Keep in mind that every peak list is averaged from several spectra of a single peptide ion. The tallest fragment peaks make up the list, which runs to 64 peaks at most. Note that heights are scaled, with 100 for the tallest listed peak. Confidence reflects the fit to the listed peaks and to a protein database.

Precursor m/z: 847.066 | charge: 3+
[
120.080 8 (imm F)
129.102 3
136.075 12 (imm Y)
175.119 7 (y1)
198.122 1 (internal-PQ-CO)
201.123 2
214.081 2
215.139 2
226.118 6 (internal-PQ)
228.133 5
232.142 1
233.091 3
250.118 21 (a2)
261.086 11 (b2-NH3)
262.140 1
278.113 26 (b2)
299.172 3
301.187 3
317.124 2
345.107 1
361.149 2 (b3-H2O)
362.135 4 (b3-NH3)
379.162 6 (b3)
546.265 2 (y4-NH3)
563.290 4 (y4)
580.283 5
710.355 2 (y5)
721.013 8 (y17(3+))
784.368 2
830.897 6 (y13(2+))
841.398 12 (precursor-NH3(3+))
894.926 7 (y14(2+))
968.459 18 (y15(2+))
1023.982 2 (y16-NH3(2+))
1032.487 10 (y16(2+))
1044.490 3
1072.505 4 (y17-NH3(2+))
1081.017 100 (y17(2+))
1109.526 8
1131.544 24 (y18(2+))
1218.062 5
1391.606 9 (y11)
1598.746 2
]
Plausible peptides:
#1 NYTPQFQLRPSYSSC[Carbamidomethyl]FPQYR 99%
PTMs: carbamidomethylation on C15
Calculated monoisotopic mass: 2538.1750 Da
Order not fixed by the main ion series: N1-Y2, L8-R9, P10-C15, P17-Y19

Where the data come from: Sample from Homo sapiens. Frag. method: HCD.